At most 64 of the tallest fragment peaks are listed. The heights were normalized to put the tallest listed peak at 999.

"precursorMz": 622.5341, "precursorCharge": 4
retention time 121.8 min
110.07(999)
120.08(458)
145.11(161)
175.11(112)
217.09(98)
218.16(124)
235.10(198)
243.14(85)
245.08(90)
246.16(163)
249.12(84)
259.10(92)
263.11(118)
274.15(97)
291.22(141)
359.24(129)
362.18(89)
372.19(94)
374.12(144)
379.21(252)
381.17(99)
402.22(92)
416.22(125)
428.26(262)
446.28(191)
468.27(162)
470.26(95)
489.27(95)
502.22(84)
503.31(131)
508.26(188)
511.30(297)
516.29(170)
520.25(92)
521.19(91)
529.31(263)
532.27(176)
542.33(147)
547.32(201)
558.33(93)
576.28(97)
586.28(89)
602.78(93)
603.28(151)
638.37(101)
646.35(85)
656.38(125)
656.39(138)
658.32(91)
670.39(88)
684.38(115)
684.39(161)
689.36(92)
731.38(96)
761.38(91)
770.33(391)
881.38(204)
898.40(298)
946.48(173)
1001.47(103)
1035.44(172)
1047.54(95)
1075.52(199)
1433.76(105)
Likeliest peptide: (itraq4)-TLSTHFDEEFTHQC(mmts)IEFGR
Posterior probability: 0.99
Alternative assignments: none close
Mods: an iTRAQ 4-plex tag on the N-terminus and methylthio (MMTS) blocking on C14 | Monoisotopic mass: 2486.1117 Da | Precursor mass error: -1.8 ppm | Bonds covered: 13 of 18 | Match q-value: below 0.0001 | Residues whose order the peaks leave open: T1-L2, F10-T11, C14-I15, F17-R19
Peak assignments: 110.07 -> imm. H, 120.08 -> imm. F, 218.16 -> a1, 243.14 -> IE internal, 245.08 -> DE internal, 359.24 -> b2, 362.18 -> y3-NH3, 374.12 -> DEE internal, 379.21 -> y3, 416.22 -> b6 2+, 428.26 -> b3-H2O, 446.28 -> b3, 508.26 -> y4, 521.19 -> FDEE internal, 529.31 -> b4-H2O, 547.32 -> b4, 602.78 -> b9 2+, 656.39 -> a5, 684.38 -> b5, 770.33 -> y6, 881.38 -> y7-NH3, 898.40 -> y7, 946.48 -> b7, 1035.44 -> y8, 1075.52 -> b8

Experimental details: The material is from Acidithiobacillus ferrooxidans ATCC 53993. Conditions of this sample: strain: ATCC 53993; material: cells; itraq mix: control (114), adapted to 100 mM CdSO4 (115), 60 min shock in 75 mM CdSO4 (116). Proteins were proteolysed with trypsin. Run on TripleTOF 5600.